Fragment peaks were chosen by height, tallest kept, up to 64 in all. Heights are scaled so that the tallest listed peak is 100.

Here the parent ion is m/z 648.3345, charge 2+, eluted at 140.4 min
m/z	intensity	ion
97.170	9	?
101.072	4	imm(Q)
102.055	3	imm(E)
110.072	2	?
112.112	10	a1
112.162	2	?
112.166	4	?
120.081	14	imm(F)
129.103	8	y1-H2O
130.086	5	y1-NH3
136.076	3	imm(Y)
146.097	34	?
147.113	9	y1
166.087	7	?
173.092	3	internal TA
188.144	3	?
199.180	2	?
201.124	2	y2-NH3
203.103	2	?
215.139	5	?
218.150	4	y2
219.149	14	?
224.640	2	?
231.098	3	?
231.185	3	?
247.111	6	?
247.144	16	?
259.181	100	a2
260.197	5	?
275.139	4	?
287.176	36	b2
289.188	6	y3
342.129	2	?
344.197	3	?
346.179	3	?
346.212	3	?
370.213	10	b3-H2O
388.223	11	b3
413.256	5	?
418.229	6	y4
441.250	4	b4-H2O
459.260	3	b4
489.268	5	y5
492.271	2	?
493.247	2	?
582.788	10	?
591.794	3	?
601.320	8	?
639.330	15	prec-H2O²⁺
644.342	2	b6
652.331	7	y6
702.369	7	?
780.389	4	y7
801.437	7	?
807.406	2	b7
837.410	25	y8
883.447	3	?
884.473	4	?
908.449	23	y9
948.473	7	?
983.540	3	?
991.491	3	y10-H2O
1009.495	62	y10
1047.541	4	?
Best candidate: [+26.0157]-LFTAGQYAEAAK [weak]
Precursor neutral mass: 1294.654 Da

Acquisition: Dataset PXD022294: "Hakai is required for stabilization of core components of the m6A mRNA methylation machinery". The sample is from Drosophila melanogaster. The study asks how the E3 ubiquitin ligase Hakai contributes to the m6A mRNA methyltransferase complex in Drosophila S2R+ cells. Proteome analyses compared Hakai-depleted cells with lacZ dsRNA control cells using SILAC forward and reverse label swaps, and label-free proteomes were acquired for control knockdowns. The sample: strain: S2R+; material: cells; genotype: control knockdown (lacZ dsRNA). The digest was prepared with trypsin. Mass spectrometer Q Exactive Plus, fragmentation HCD.